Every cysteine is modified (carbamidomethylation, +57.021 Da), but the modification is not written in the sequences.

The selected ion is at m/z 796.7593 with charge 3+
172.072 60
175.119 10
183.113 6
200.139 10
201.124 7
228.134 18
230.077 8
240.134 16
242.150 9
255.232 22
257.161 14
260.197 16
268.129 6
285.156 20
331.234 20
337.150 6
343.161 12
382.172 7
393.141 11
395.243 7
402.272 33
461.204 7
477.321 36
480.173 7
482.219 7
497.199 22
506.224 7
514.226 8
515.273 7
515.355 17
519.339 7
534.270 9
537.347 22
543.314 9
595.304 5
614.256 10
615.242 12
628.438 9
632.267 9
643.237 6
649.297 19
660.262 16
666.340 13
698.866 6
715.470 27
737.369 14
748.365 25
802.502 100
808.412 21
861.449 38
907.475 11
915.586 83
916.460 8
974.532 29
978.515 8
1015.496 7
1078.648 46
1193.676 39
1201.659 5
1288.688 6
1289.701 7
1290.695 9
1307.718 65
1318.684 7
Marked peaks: 175.119 [y1 +R] | 534.270 [y4 +EVM] | 649.297 [y5 +D] | 748.365 [y6 +V] | 861.449 [y7 +L] | 974.532 [y8 +L] | 1201.659 [y10 +NL] | 1288.688 [y11 +S] | 242.150 [b2 +QI] | 916.460 [b8] | 632.267 [y5-NH3] | 1289.701 [y11 13C] | 1290.695 [y11 13C2]
Sequences that fit:
* QILNSCSIIASNLLLVDEVMR [90%]
Modified residues: only the fixed ones
Monoisotopic mass: 2387.2553 Da
Error: +0.3 ppm
Intensity explained: 16%
Bond coverage: 10 of 20
Protein: Chaperonin containing TCP1 subunit 6 (CCT6, Q9VXQ5)
Protein's organism: Drosophila melanogaster
Likely also present: LDAGTFGTMGVGPGFAVAAALFCR (3+), giving 482.219 [y3] | 595.304 [y4] | 666.340 [y5] | 808.412 [y7] | 907.475 [y8] | 978.515 [y9]

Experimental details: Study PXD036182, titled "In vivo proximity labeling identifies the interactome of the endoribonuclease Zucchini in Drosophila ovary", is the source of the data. Sample source (organism): Drosophila melanogaster. Sample details: material: ovary; genotype: transgenic Zucchini-TurboID; treatment: bait: Zucchini-TurboID; extract: streptavidin-enriched biotinylated peptides. Digestion: trypsin. MS2 spectra: HCD, acquired on Orbitrap Eclipse.